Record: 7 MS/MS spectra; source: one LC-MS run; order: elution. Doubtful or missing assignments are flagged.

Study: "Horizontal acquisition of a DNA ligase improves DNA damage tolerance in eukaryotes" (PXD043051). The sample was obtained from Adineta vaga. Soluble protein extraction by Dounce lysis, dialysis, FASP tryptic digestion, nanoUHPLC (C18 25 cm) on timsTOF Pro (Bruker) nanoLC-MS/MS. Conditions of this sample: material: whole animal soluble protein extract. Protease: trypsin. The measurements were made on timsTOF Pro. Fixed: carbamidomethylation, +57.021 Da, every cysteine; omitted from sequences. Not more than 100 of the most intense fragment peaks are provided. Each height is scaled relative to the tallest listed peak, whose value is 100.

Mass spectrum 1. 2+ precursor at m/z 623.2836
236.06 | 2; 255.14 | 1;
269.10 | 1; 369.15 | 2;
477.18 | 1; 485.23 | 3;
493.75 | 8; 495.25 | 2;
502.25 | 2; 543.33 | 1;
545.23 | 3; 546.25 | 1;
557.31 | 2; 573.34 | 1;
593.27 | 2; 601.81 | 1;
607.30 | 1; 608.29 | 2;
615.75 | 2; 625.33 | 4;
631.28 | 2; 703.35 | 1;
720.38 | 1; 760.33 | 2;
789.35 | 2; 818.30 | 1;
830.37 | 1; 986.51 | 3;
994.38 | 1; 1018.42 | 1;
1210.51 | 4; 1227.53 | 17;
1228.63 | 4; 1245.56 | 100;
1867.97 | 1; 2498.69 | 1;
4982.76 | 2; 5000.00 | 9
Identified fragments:
y2-NH3: 255.14
y7-NH3^2: 485.23
y7^2: 493.75
y4: 557.31
y5-NH3: 703.35
y5: 720.38
b7: 818.30
precursor: 1245.56
Likeliest peptide: SGDHEYERPR - good, 90%
Precursor mass error: -0.6 ppm | Order taken from the database: S1-D3, H4-E5, R8-R10

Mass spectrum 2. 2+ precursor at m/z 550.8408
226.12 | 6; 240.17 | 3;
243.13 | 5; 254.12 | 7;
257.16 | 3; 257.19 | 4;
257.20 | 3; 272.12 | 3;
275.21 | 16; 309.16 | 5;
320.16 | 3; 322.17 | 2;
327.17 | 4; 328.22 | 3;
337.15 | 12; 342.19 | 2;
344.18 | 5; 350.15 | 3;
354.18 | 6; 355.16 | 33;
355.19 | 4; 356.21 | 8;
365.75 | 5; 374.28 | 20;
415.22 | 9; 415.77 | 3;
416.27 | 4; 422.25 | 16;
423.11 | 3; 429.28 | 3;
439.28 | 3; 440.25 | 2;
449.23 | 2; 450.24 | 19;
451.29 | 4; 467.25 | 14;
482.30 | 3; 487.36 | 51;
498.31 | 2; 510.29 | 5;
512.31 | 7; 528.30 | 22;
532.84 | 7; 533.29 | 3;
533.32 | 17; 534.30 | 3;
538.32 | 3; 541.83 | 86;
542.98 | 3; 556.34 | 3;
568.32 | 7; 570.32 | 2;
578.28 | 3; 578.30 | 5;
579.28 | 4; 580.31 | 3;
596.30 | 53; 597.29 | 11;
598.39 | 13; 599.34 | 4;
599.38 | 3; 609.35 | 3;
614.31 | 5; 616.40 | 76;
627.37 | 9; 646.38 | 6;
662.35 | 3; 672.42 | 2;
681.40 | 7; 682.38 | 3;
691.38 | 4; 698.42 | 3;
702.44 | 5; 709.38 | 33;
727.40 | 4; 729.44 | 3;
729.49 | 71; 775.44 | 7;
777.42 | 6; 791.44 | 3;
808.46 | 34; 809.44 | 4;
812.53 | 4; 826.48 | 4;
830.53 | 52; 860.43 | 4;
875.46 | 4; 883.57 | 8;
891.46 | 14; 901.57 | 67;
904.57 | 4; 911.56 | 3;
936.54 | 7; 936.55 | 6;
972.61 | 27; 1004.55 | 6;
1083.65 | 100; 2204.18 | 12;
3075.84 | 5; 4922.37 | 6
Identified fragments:
b3-NH3: 254.12
y2: 275.21
int. TLE: 344.18
b4-H2O: 354.18
b4-NH3: 355.16
y3: 374.28
int. ATLE: 415.22
y7^2: 415.77
y8^2: 451.29
b5-H2O: 467.25
y4: 487.36
precursor-H2O^2: 541.83
b6-H2O: 596.30
b6-NH3: 597.29
y5-H2O: 598.39
y5-NH3: 599.38
b6: 614.31
y5: 616.40
b7-H2O: 709.38
b7: 727.40
y6: 729.49
b8-H2O: 808.46
b8-NH3: 809.44
y7-H2O: 812.53
b8: 826.48
y7: 830.53
y8-H2O: 883.57
y8: 901.57
b9-H2O: 936.55
y9: 972.61
Likeliest peptide: QAATLEIVKK - firm, 99%
Precursor mass error: +6.3 ppm | Order taken from the database: none

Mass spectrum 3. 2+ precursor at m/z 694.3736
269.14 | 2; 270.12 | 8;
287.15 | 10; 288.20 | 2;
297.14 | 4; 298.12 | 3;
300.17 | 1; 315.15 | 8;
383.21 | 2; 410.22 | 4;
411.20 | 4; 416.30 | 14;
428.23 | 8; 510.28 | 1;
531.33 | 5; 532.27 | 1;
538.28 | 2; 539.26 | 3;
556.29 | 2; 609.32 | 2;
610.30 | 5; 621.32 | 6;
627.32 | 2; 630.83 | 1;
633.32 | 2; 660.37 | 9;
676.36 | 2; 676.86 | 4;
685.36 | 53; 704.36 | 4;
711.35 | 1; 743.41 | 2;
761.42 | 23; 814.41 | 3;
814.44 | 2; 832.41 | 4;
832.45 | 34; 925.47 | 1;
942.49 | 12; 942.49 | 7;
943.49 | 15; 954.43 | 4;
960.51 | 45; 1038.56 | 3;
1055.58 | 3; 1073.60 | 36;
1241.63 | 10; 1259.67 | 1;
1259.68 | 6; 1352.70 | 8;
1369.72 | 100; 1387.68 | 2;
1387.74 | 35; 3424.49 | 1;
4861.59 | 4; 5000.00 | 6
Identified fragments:
a2: 287.15
b2-H2O: 297.14
b2-NH3: 298.12
int. WI: 300.17
b2: 315.15
b3-H2O: 410.22
b3-NH3: 411.20
y3: 416.30
b3: 428.23
y4: 531.33
b4-H2O: 538.28
b4-NH3: 539.26
b4: 556.29
b5-H2O: 609.32
b5-NH3: 610.30
b10^2: 621.32
b5: 627.32
y5: 660.37
precursor-H2O^2: 685.36
b6-NH3: 711.35
y6-H2O: 743.41
y6: 761.42
y7-H2O: 814.44
y7: 832.45
y8-NH3: 943.49
b8-H2O: 954.43
y8: 960.51
y9: 1073.60
b10: 1241.63
y10: 1259.68
precursor: 1387.74
Likeliest peptide: QWIQATEDLRK - firm, 99%
Precursor mass error: +5.1 ppm | Order taken from the database: L9-R10

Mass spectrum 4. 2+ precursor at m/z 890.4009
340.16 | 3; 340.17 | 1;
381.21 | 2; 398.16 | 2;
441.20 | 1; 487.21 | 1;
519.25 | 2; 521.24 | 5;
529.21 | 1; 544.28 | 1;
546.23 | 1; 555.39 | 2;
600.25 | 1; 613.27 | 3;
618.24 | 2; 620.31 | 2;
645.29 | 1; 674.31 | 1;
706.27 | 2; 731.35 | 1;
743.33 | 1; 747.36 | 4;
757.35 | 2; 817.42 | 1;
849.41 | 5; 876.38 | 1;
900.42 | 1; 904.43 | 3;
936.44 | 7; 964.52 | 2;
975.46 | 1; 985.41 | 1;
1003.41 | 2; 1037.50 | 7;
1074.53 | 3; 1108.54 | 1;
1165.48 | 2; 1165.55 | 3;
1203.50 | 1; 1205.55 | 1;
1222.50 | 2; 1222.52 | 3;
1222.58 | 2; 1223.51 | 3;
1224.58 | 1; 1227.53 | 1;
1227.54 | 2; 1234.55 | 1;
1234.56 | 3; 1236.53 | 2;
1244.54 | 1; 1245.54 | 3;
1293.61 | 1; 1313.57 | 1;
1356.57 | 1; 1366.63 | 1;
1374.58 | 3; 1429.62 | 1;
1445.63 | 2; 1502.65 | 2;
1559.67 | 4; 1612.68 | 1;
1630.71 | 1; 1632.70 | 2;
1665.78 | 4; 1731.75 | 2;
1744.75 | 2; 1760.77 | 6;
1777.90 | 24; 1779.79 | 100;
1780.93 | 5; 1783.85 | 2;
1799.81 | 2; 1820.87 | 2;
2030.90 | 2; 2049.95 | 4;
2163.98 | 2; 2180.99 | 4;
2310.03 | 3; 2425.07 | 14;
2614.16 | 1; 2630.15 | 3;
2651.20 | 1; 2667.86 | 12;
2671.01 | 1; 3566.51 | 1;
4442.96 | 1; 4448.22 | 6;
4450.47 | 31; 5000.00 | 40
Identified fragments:
y3: 381.21
b4-NH3: 398.16
b5-NH3: 529.21
y4: 544.28
b5: 546.23
y12-H2O^2: 674.31
b6: 706.27
b8: 876.38
y8: 904.43
y10: 1074.53
b11: 1165.48
y11: 1234.56
b12: 1236.53
precursor: 1779.79
Likeliest peptide: DKGNMCGIASMAYYAK - good, 90%
Precursor mass error: +4.6 ppm | Order taken from the database: D1-M5, G7-I8, A9-M11, Y14-K16
Looks chimeric with: EIDEMNDRLEEAGGATSTQVEMNK (3+), giving b4 487.21, y4 521.24, b5 618.24, y5 620.31, y7 849.41, y8 936.44, b8 1003.41, y9 1037.50, y10 1108.54, y11 1165.55, y12 1222.58, b10 1245.54, y13 1293.61, b11 1374.58, b12 1445.63, b13 1502.65, b14 1559.67, b15 1630.71, b16 1731.75, y19 2049.95, y21 2310.03, y22 2425.07

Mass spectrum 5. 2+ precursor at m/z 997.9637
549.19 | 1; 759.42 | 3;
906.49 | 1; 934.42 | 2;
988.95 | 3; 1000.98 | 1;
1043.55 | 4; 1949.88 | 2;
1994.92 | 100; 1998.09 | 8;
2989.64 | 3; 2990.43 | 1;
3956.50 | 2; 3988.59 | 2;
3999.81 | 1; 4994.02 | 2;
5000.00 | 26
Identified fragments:
y6: 759.42
y7: 906.49
precursor-H2O^2: 988.95
y8: 1043.55
precursor: 1994.92
Likeliest peptide: TMDMSTDAVHFRPVEMK - tentative, 60%

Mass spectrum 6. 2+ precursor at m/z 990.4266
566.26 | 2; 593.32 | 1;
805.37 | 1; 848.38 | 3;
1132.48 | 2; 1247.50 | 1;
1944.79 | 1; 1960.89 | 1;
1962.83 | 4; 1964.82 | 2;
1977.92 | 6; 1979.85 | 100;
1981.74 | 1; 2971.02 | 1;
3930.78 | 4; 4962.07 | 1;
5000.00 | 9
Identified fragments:
y4: 566.26
b7: 848.38
y9: 1132.48
y10: 1247.50
precursor: 1979.85
Likeliest peptide: KVDENFDGTMNYDEFR - tentative, 60%

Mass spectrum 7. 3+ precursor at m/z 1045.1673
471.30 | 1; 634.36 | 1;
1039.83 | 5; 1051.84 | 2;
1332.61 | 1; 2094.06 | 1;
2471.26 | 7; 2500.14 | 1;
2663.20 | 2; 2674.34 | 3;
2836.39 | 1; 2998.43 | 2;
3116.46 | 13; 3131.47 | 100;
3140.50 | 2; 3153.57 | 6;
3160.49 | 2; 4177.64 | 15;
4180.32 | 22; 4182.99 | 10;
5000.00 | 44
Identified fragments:
y4: 471.30
y5: 634.36
b22: 2500.14
b23: 2663.20
Likeliest peptide: QEGCQHFHLVSSQGANENSYLLYPQVK - tentative, 60%